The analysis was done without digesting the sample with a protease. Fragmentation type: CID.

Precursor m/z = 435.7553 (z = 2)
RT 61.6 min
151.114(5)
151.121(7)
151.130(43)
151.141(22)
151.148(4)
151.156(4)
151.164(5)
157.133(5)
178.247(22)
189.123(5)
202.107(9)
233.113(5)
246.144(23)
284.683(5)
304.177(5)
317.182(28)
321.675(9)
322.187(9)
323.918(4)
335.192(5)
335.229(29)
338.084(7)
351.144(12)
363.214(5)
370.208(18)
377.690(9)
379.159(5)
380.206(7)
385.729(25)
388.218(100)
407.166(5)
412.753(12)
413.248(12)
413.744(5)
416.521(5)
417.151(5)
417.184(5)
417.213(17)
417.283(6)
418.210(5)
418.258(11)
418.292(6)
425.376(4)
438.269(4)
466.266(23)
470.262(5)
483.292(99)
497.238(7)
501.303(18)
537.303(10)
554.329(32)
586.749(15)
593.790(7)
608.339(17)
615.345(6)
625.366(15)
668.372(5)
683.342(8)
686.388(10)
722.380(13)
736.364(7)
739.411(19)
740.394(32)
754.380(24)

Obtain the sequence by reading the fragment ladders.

The precursor at m/z 435.7553, charge 2+, has a neutral mass of 869.496 Da.

y ladder, starting at 19.018 for water plus a proton, read from the C-terminus:
y2 246.144: +227.126 = a gap that may be A + R, or L/I + N, or Q + V (this step gives no order)
y3 317.182: +71.038 = A
y4 388.218: +71.036 = A
y5 501.303: +113.085 = L/I
y6 615.345: +114.042 = N
y7 686.388: +71.043 = A
From the last y ion to the whole peptide (MH+): 184.12 = a gap that may be A + L/I (this step gives no order)

b series, N-terminal residue first, counted from a proton (1.007):
b? 370.208: +369.201 = residues not identified by this step
b? 483.292: +113.084 = L/I
b? 554.329: +71.037 = A
b? 625.366: +71.037 = A
b? 739.411: +114.045 = N
Whole peptide (MH+, less water) minus the last b ion: 113.08 = L/I

So far the sequence reads (184.12 Da)ANLAANL, with masses in place of the unread parts. Leu and Ile weigh the same, so both are written L.

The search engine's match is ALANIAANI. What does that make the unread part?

The gap of 184.12 is AL, calculated 184.121.
Peptide mass: 869.497 Da (calculated).

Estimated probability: 90%
Alternative assignments: QLQLAANL (prob. 10%)
Marked peaks (best match):
  246.144 y_2
  317.182 y_3
  388.218 y_4
  501.303 y_5
  615.345 y_6
  686.388 y_7
  370.208 b_4
  483.292 b_5
  554.329 b_6
  625.366 b_7
  739.411 b_8
  466.266 b_5-NH3
  537.303 b_6-NH3
  608.339 b_7-NH3
  722.380 b_8-NH3
  157.133 a_2